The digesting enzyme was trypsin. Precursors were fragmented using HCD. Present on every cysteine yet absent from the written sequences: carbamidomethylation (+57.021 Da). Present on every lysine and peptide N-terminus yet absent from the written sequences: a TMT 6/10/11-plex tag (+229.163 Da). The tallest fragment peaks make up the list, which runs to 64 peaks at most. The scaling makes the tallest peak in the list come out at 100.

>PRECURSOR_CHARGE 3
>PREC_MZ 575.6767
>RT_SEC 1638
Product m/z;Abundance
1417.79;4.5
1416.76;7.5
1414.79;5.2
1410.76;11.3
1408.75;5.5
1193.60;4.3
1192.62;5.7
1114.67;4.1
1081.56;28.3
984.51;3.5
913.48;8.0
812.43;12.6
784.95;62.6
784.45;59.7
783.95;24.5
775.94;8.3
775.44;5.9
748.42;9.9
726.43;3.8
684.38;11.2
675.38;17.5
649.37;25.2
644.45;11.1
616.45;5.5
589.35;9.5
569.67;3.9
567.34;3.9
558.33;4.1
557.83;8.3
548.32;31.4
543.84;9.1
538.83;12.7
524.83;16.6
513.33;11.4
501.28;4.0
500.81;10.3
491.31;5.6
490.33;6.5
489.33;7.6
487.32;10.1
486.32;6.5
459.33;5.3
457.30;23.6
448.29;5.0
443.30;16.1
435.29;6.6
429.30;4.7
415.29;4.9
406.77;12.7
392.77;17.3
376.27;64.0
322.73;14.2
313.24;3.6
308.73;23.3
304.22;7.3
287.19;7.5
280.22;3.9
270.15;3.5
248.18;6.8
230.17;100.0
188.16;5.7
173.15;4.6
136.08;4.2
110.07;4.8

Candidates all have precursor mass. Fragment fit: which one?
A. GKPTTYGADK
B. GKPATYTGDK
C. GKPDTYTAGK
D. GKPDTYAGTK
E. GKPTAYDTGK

GKPATYTGDK, labeled B. b and y ions matched to peaks: 8 for A, 16 for B, 7 for C, 7 for D and 11 for E.

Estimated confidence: near certain
Fragment annotation:
m/z 136.08: Imm-Y
m/z 230.17: intact tag
m/z 270.15: internal PAT
m/z 287.19: b1
m/z 322.73: b2²⁺
m/z 376.27: y1
m/z 406.77: b4²⁺
m/z 448.29: b5-H2O²⁺
m/z 457.30: b5²⁺
m/z 491.31: y2
m/z 538.83: b6²⁺
m/z 548.32: y3
m/z 569.67: precursor-H2O³⁺
m/z 589.35: b7²⁺
m/z 616.45: a2
m/z 644.45: b2
m/z 649.37: y4
m/z 675.38: b9²⁺
m/z 812.43: y5
m/z 913.48: y6
m/z 984.51: y7
m/z 1081.56: y8